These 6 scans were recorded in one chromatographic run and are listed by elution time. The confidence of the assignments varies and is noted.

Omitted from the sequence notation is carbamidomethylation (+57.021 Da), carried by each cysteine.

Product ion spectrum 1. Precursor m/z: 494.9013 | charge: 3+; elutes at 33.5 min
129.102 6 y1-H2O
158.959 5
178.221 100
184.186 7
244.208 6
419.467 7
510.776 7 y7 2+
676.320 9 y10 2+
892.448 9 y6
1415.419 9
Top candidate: MSEDKPQDYK(gg)K
Estimated probability: 0.85
Elemental formula: C62H99N17O23S; Cleavages seen: 3 of 10; Protein match: Catenin beta-1 (CTNNB1, P35222)

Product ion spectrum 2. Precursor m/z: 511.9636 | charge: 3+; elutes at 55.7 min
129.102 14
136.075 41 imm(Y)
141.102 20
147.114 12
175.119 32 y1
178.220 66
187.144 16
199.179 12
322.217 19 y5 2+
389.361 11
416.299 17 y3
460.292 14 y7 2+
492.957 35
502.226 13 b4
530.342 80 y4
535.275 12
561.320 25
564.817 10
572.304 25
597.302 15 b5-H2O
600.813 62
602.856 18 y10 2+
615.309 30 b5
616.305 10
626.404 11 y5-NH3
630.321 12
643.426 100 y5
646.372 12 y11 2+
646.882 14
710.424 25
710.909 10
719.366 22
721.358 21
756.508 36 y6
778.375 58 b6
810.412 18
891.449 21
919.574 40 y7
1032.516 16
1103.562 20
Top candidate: K(gg)SDGIYIINLKR
Estimated probability: 0.99
Elemental formula: C68H116N20O20; Cleavages seen: 9 of 11

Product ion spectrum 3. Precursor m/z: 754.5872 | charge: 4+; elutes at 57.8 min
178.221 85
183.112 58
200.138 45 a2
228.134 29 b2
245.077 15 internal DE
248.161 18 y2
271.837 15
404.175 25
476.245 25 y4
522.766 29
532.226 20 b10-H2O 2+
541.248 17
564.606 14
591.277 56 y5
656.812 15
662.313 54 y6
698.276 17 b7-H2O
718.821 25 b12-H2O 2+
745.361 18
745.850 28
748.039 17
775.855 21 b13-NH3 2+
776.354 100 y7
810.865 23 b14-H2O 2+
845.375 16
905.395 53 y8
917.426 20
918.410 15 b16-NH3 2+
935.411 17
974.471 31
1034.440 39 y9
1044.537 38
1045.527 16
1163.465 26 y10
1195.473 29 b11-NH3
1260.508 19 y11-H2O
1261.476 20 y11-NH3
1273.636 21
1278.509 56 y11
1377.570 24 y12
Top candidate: QVDGDNSHVEMK(gg)LAVDEEENADNNTK
Estimated probability: 0.90
Elemental formula: C120H191N37O52S; Cleavages seen: 11 of 25; Protein match: Transferrin receptor protein 1 (TFRC, P02786)

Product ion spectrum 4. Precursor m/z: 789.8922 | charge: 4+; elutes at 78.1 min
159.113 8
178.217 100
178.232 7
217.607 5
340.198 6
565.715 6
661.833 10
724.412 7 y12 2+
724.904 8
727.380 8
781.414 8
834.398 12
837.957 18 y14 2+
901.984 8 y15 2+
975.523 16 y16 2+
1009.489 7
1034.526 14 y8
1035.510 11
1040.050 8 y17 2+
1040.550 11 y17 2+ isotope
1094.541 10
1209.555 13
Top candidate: YGEDGLAGESVEFQNLATLKPSNK(gg)AFEK
Estimated probability: 0.50
Other possibilities: YGEDGLAGESVEFQNLATLKPSNKAFEK(gg), probability 0.10
The peaks do not settle the modification site.

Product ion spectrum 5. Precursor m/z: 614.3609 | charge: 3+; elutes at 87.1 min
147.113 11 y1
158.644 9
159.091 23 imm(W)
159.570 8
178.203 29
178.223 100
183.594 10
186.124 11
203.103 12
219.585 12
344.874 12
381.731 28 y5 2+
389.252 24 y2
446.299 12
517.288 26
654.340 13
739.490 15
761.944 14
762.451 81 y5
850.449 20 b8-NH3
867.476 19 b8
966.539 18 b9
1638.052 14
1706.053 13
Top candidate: LTGPALQWVIPYIK(gg)K
Estimated probability: 0.85
Other possibilities: LTGPALQWVIPYIKK(gg), probability 0.05
The peaks do not settle the modification site.
Elemental formula: C89H141N21O21; Cleavages seen: 5 of 14

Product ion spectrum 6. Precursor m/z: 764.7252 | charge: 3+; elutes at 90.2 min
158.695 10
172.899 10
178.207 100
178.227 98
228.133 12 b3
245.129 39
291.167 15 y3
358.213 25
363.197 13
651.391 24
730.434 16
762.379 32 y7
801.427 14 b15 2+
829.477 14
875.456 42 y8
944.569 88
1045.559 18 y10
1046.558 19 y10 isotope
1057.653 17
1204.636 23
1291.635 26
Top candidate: GGLYSQEQAAK(gg)AVLADWVSGK
Estimated probability: 0.90
Elemental formula: C101H158N28O33; Cleavages seen: 6 of 20; Protein match: Guanine nucleotide-binding protein-like 3-like protein (GNL3L, Q9NVN8)

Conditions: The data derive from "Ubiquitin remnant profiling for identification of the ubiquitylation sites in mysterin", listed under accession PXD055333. The sample derives from Homo sapiens. HEK293T lysates trypsin-digested; K-ε-GG ubiquitin remnant peptides enriched (PTMScan kit); EASY-nLC 1200 C18 120-min gradient; Orbitrap Fusion Lumos DDA, HCD 30%. Sample details: strain: HEK293T; material: cells; genotype: mysterin RING finger mutant (H4014N) overexpression; extract: K-ε-GG ubiquitin remnant peptide enrichment. Proteolysis was carried out with trypsin. Fragmentation: HCD; instrument: Orbitrap Fusion Lumos.